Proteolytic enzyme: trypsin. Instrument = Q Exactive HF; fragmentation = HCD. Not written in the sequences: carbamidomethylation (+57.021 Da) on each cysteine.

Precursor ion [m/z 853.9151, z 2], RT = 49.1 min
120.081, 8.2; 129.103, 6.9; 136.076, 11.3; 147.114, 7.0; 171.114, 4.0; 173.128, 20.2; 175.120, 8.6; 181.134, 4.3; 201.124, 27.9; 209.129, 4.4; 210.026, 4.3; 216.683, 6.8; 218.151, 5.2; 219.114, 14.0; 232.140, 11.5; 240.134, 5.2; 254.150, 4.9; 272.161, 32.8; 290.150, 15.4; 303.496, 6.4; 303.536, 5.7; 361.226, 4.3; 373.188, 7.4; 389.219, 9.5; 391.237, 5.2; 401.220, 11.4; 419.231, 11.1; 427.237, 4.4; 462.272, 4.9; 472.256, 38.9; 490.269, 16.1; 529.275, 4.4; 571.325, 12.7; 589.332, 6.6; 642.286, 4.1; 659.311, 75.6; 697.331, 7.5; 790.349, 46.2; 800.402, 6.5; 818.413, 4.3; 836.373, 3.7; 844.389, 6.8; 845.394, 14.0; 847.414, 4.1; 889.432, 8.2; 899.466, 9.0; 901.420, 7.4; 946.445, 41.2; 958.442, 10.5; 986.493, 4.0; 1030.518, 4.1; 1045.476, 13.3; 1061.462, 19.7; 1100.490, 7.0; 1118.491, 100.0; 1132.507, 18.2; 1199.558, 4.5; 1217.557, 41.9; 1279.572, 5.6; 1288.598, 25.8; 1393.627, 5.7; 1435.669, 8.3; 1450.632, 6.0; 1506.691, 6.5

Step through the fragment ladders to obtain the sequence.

The precursor at m/z 853.9151, charge 2+, has a neutral mass of 1705.816 Da.

y-ion series, C-terminus onward, starting at 19.018 (water plus a proton):
y1 175.120: +156.102 = R
y2 232.140: +57.020 = G
y 659.311: +427.171 = an unread stretch
y 790.349: +131.038 = M
y 889.432: +99.083 = V
y 946.445: +57.013 = G
y 1061.462: +115.017 = D
y 1118.491: +57.029 = G
y 1217.557: +99.066 = V
y 1288.598: +71.041 = A
y 1435.669: +147.071 = F
y 1506.691: +71.022 = A
Last y ion to MH+: 200.13 = perhaps L/I + S, or T + V (order unknown)

Reading the b ions from the N-terminus, with a proton (1.007) as the start:
b2 201.124: +200.117 = perhaps L/I + S, or T + V (order unknown)
b3 272.161: +71.037 = A
b4 419.231: +147.070 = F
b5 490.269: +71.038 = A
b6 589.332: +99.063 = V
b 818.413: +229.081 = perhaps D + N (order unknown)

So far the sequence reads <200.117>AFAVGDGVM<427.171>GR, with masses in place of the unread parts.

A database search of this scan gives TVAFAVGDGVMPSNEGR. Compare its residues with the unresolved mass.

200.117 Da is TV, whose residues add up to 200.116.
427.171 Da is PSNE, whose residues add up to 427.170.
Peptide mass: 1705.809 Da (calculated).

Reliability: secure, 99%
Marked peaks:
immonium F	120.081
internal VA	171.114
a2	173.128
y1	175.120
b2	201.124
internal AF	219.114
y2	232.140
b3-18	254.150
b3	272.161
internal AFA	290.150
internal VAFA	389.219
a4	391.237
b4-18	401.220
b4	419.231
a5	462.272
b5-18	472.256
b5	490.269
b6-18	571.325
b6	589.332
y6-17	642.286
y6	659.311
y7	790.349
b9-18	800.402
b9	818.413
p-17^2	845.394
y8	889.432
b10-18	899.466
y9	946.445
b11-18	1030.518
y10	1061.462
y11-18	1100.490
y11	1118.491
y12-18	1199.558
y12	1217.557
y13	1288.598
y14	1435.669
y15	1506.691